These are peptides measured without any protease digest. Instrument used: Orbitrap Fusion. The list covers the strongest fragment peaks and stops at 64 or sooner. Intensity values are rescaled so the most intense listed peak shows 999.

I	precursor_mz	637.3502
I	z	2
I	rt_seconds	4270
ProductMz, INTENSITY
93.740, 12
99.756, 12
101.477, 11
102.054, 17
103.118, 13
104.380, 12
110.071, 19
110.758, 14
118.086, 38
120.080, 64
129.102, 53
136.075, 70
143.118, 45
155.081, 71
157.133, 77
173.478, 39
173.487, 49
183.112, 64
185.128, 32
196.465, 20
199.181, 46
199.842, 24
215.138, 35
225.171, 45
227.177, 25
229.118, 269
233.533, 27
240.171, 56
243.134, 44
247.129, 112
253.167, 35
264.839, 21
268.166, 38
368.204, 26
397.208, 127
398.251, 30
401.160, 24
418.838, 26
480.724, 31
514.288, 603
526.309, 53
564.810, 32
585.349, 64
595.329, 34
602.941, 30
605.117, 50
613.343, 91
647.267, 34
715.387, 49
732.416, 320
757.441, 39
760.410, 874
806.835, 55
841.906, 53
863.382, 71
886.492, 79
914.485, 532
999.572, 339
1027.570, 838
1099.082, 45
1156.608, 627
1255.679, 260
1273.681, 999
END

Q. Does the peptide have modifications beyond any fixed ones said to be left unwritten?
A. No modifications to list.

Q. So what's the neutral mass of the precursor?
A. The calculation (m/z − 1.00728) × 2 returns 1272.686 Da.

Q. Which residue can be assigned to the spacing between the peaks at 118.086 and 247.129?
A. The gap amounts to 129.043; the matching residue is glutamate (E) at residue mass 129.043.

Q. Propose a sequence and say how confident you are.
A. RLQQSFPGIEV [almost certain]

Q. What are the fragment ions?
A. 102.054 immonium E, 118.086 y1, 120.080 immonium F, 155.081 int PG, 215.138 int IE-CO, 229.118 y2-H2O, 243.134 int IE, 247.129 y2, 253.167 b2-NH3, 268.166 int PGI, 397.208 int PGIE, 398.251 b3, 514.288 y5, 526.309 b4, 585.349 a5, 595.329 b5-H2O, 613.343 b5, 732.416 a6, 760.410 b6, 886.492 a8, 914.485 b8, 999.572 a9, 1027.570 b9, 1156.608 b10

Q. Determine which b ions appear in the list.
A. b3, b4, b5, b6, b8, b9 and b10.

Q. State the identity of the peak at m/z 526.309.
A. The ion b4 gives the peak at m/z 526.309; it corresponds to the first 4 residues (RLQQ), charge 1+.

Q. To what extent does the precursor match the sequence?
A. The error is +2.5 ppm, given a calculated m/z of 637.3486.

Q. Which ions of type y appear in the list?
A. y1, y2 and y5.